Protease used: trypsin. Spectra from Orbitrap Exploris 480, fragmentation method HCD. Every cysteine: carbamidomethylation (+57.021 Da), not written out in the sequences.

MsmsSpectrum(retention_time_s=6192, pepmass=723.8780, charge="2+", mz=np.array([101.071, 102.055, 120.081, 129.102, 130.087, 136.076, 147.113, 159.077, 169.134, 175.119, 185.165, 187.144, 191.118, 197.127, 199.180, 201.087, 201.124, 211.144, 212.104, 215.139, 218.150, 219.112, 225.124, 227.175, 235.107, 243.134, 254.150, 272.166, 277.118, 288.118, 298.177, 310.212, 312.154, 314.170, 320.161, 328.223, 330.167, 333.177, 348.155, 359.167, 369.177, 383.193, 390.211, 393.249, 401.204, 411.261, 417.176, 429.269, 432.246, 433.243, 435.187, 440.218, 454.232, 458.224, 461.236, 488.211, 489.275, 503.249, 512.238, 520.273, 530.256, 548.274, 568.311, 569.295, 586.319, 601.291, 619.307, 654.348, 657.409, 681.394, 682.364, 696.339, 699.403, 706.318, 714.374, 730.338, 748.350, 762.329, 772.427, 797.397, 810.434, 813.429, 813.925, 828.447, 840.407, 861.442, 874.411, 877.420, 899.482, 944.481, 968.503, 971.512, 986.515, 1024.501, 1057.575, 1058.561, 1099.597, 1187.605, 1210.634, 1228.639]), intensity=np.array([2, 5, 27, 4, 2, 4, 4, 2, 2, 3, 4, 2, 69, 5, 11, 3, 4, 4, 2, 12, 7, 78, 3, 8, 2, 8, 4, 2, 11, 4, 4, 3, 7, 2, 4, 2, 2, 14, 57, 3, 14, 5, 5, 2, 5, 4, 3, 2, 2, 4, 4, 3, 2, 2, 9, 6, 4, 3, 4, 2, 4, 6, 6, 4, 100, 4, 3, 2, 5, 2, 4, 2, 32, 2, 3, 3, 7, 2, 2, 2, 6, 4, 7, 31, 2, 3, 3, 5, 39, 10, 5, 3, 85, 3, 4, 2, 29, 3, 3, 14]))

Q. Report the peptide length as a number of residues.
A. Residues: 14.

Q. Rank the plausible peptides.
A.
1) AFELSAELPGVDAK (very strong, 99%)

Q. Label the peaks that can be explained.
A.
586.319	y6
986.515	y10
219.112	b2
191.118	a2
348.155	b3
899.482	y9
699.403	y7
828.447	y8
1099.597	y11
120.081	Imm-F
333.177	y3
369.177	PGVD internal
1228.639	y12
215.139	EL-CO internal
277.118	FE internal
461.236	b4
243.134	EL internal
312.154	ELS-H2O internal
218.150	y2
748.350	b7
810.434	y8-H2O
548.274	b5
568.311	y6-H2O
401.204	ELSA internal
968.503	y10-H2O
102.055	Imm-E
530.256	b5-H2O
288.118	SAE internal
129.102	y1-H2O
320.161	a3
147.113	y1
569.295	y6-NH3
201.124	y2-NH3
211.144	LP internal
433.243	a4
254.150	PGV internal
1210.634	y12-H2O
861.442	b8
201.087	AE internal
225.124	EL-H2O internal
619.307	b6
730.338	b7-H2O
681.394	y7-H2O
159.077	SA internal
520.273	a5
130.087	y1-NH3
432.246	y4
314.170	AEL internal
330.167	ELS internal

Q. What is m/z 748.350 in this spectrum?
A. That peak, m/z 748.350, is b7: the first 7 residues (AFELSAE), charge 1+.